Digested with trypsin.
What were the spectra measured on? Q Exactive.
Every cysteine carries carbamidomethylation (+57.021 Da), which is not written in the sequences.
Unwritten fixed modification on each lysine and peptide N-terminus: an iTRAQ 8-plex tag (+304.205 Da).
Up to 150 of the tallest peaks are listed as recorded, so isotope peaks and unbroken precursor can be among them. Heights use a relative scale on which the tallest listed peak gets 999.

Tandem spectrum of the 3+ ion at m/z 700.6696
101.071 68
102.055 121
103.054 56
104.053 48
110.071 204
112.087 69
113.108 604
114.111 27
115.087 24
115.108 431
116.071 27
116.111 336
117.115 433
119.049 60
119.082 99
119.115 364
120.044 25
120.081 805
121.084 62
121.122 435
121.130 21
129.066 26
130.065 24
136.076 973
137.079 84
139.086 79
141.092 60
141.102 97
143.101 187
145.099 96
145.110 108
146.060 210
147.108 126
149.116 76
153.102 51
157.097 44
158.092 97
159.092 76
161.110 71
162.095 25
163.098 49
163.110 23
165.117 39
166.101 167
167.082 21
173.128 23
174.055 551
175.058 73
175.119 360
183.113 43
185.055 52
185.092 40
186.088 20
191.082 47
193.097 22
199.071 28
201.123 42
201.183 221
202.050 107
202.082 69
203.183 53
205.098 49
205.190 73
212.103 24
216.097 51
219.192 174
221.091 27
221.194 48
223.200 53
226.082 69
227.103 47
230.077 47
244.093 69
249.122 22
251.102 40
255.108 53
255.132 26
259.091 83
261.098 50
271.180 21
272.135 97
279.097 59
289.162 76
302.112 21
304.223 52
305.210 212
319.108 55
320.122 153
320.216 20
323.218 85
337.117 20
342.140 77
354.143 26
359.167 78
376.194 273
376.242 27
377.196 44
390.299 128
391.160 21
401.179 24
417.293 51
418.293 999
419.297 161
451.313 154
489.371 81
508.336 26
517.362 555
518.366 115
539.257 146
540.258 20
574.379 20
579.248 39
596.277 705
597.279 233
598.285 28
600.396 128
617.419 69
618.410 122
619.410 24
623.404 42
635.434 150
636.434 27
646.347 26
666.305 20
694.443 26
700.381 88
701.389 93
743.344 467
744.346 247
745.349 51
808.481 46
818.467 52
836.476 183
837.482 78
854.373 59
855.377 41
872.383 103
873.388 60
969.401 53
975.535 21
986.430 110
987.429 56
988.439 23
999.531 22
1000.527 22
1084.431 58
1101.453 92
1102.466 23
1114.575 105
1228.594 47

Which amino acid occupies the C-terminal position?
R = arginine.

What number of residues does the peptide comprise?
A total of 14 residues.

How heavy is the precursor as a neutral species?
Using (m/z − 1.00728) × 3, the mass is 2098.987 Da.

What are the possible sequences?
LISW(diox)YDNEFGYSNR
Confidence: 0.90

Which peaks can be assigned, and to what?
mz,ion
418.293,b1
136.076,imm(Y)
596.277,y5
113.108,reporter
743.344,y6
121.122,reporter
117.115,reporter
115.108,reporter
119.115,reporter
175.119,y1
116.111,reporter
376.194,y3
744.346,y6 M+1
597.279,y5 M+1
305.210,whole tag
836.476,b4
419.297,b1 M+1
539.257,y4
390.299,a1
600.396,b3-H2O
618.410,b3
102.055,imm(E)
986.430,y8
1114.575,b6
872.383,y7
272.135,y2-NH3
158.092,y1-NH3
1101.453,y9
137.079,imm(Y) M+1
359.167,y3-NH3
837.482,b4 M+1
159.092,imm(W)
289.162,y2
112.087,imm(R-NH3)
244.093,int(NE)
226.082,int(NE-H2O)
202.082,int(SN)
873.388,y7 M+1
854.373,y7-H2O
279.097,int(YD)
1084.431,y9-NH3
987.429,y8 M+1
969.401,y8-NH3
818.467,b4-H2O
216.097,int(NE-CO)
745.349,y6 M+2
205.098,int(FG)
230.077,int(DN)
1228.594,b7
808.481,a4
377.196,y3 M+1
183.113,int(IS-H2O)
201.123,int(IS)
855.377,y7-H2O M+1
251.102,int(YS)
579.248,y5-NH3
598.285,y5 M+2
221.091,int(GY)
114.111,reporter
619.410,b3 M+1
1102.466,y9 M+1
988.439,y8 M+2
173.128,int(IS-CO)
1000.527,b5 M+1
999.531,b5
193.097,int(GY-CO)
391.160,int(NEF)
540.258,y4 M+1

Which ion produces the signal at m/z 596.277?
Identity of m/z 596.277: y5 - the last 5 residues (GYSNR), charge 1+.

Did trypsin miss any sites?
No.